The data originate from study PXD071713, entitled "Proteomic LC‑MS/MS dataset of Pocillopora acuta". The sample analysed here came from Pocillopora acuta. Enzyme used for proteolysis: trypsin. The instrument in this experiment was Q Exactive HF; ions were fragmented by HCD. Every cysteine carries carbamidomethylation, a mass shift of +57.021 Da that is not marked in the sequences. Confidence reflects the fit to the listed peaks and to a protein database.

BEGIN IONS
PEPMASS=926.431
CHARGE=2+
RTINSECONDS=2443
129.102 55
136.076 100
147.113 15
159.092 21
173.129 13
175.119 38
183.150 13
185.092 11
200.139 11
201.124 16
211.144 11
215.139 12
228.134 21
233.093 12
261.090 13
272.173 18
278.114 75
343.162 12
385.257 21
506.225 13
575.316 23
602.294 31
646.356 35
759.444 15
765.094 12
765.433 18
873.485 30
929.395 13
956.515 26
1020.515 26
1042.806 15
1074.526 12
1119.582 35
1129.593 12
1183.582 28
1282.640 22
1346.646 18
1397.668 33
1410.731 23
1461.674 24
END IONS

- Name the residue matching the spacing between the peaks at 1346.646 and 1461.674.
  The peaks are 115.028 apart, matching aspartate (D) with residue mass 115.027.

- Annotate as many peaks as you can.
  y1 (175.12); y5 (575.32); y6 (646.36); y7 (759.44); y8 (873.49); y9 (1020.52); y10 (1183.58); y11 (1346.65); y12 (1461.67); b2 (278.11); b4 (506.23); y9-CH4SO (956.52); y10-CH4SO (1119.58); y11-CH4SO (1282.64); y12-CH4SO (1397.67); b2-NH3 (261.09); internal NI-CO (200.14); internal NI (228.13); internal NID (343.16); imm Y (136.08)

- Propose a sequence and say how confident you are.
  YNIDYYM(+15.99)NLASELAR
Match confidence: 99%

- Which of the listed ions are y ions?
  y1, y5, y6, y7, y8, y9, y10, y11 and y12.